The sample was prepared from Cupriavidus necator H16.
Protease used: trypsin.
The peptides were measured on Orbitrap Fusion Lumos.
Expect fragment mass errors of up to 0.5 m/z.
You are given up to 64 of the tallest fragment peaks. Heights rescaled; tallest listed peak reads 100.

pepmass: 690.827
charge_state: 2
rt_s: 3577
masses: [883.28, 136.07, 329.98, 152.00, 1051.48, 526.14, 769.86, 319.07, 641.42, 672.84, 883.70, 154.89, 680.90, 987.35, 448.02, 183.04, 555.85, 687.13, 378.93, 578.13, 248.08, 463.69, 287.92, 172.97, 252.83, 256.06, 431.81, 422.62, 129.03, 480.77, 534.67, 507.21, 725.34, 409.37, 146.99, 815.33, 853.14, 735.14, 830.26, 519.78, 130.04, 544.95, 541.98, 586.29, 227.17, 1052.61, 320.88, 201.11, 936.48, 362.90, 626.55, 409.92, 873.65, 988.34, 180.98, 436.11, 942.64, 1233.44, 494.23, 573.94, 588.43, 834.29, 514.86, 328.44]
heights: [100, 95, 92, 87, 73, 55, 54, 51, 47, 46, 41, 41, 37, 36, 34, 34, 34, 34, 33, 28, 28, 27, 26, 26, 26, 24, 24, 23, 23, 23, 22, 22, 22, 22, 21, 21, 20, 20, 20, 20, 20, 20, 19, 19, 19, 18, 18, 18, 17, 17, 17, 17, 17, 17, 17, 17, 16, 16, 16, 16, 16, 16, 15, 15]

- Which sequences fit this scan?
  {"EAEPASAM[Oxidation]AAAFAK": "very high, 99%"}

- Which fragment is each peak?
  883.28: y9 | 329.98: b3 | 1051.48: y11 | 526.14: y11++ | 183.04: b2-H2O | 578.13: y6 | 172.97: a2 | 129.03: y1-H2O | 507.21: y5 | 725.34: y7 | 146.99: y1 | 1052.61: y11 iso1 | 201.11: b2 | 436.11: y4 | 1233.44: y13-H2O

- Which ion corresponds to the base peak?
  For m/z 883.28, the assignment is y9: the last 9 residues (SAMAAAFAK), charge 1+.

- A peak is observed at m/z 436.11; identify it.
  The ion observed at m/z 436.11 is y4. It represents the last 4 residues (AFAK), charge 1+.

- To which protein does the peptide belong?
  Transcriptional accessory protein (tex, Q0KBQ7), residues 768 to 781.